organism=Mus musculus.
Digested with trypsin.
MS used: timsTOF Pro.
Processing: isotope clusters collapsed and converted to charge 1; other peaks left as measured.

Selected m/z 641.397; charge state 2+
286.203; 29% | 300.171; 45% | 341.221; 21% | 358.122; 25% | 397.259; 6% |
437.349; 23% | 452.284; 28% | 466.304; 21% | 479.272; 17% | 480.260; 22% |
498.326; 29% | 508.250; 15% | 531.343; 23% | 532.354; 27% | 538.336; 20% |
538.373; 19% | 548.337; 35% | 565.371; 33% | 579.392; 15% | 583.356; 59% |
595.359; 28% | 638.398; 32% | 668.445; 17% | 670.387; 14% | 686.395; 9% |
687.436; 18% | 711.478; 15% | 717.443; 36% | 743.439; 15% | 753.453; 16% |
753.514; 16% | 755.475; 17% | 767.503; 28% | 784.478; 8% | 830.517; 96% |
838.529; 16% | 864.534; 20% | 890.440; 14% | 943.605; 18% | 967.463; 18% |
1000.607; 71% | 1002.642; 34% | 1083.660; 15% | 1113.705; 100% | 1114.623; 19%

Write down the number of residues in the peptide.
12 residues in total.

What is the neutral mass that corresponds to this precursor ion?
M = (m/z − 1.00728) × 2 = 1280.779 Da.

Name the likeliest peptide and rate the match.
APLGLLWLSLAK
Certainty: very strong, 99%
Alternatives: -

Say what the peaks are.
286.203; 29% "?" | 300.171; 45% "?" | 341.221; 21% "?" | 358.122; 25% "?" | 397.259; 6% "?" |
437.349; 23% "?" | 452.284; 28% "b5" | 466.304; 21% "?" | 479.272; 17% "?" | 480.260; 22% "?" |
498.326; 29% "?" | 508.250; 15% "?" | 531.343; 23% "y5" | 532.354; 27% "?" | 538.336; 20% "?" |
538.373; 19% "?" | 548.337; 35% "?" | 565.371; 33% "b6" | 579.392; 15% "?" | 583.356; 59% "?" |
595.359; 28% "?" | 638.398; 32% "?" | 668.445; 17% "?" | 670.387; 14% "?" | 686.395; 9% "?" |
687.436; 18% "?" | 711.478; 15% "?" | 717.443; 36% "y6" | 743.439; 15% "?" | 753.453; 16% "?" |
753.514; 16% "?" | 755.475; 17% "?" | 767.503; 28% "?" | 784.478; 8% "?" | 830.517; 96% "y7" |
838.529; 16% "?" | 864.534; 20% "b8" | 890.440; 14% "?" | 943.605; 18% "y8" | 967.463; 18% "?" |
1000.607; 71% "y9" | 1002.642; 34% "?" | 1083.660; 15% "?" | 1113.705; 100% "y10" | 1114.623; 19% "?"

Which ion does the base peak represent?
The peak at m/z 1113.705 belongs to y10, i.e. the last 10 residues (LGLLWLSLAK), charge 1+.